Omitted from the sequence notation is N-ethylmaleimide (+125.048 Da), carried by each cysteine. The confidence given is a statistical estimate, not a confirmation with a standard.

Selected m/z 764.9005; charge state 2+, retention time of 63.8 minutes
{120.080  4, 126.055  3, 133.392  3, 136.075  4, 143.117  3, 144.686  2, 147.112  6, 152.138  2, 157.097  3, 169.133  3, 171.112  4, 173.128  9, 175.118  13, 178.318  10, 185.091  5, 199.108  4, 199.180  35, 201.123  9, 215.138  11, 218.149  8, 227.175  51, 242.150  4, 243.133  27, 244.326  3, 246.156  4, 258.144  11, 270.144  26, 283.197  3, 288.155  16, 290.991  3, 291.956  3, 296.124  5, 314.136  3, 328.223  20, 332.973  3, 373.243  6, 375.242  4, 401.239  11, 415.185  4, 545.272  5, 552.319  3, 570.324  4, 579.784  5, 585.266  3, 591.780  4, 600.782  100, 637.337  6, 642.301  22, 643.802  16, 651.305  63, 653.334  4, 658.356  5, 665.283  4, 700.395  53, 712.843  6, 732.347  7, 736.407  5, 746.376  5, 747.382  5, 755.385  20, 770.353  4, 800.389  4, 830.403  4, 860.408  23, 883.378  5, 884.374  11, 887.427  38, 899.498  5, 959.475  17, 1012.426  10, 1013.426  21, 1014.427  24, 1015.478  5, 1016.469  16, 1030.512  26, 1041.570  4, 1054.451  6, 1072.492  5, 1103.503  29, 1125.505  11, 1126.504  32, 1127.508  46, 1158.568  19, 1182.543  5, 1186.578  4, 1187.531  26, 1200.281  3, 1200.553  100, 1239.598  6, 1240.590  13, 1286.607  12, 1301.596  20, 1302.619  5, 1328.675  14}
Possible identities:
  TVGLQAVQEDLEAR - 90%
Modified residues: none; Explained intensity: 13%; Bond coverage: 9 of 13; Source protein: BY PROTMAP: gi|472583085|gb|EMS20739.1| C6 transcription factor [Rhodosporidium toruloides NP11] gi|647397306|emb|CDR40280.1| RHTO0S05e00562g1_1 [Rhodosporidium toruloides] (FGENESH: predicted gene_6.516, A0A0K3CFI9); Position in protein: 81-94; Taxon: Rhodotorula toruloides
Explained peaks: 175.118 -> y1; 246.156 -> y2; 732.347 -> y6; 860.408 -> y7; 959.475 -> y8; 1030.512 -> y9; 1158.568 -> y10; 579.784 -> y10^2; 1328.675 -> y12; 201.123 -> b2; 258.144 -> b3; 570.324 -> b6; 552.319 -> b6-H2O; 173.128 -> a2
Looks chimeric with: SSLIIEDDYDLSR (2+, m/z 763.37): 288.155 -> b3; 401.239 -> b4; 883.378 -> y7; 1125.505 -> y9

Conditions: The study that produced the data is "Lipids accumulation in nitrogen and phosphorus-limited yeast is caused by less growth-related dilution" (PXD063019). Organisms in this study: Yarrowia lipolytica and Rhodotorula toruloides. Recorded for this sample: strain: IFO0880; material: cells; method: label-free data-dependent acquisition, Orbitrap Fusion Lumos. Peptides were generated by digestion with trypsin. The technique used to fragment the peptides was HCD.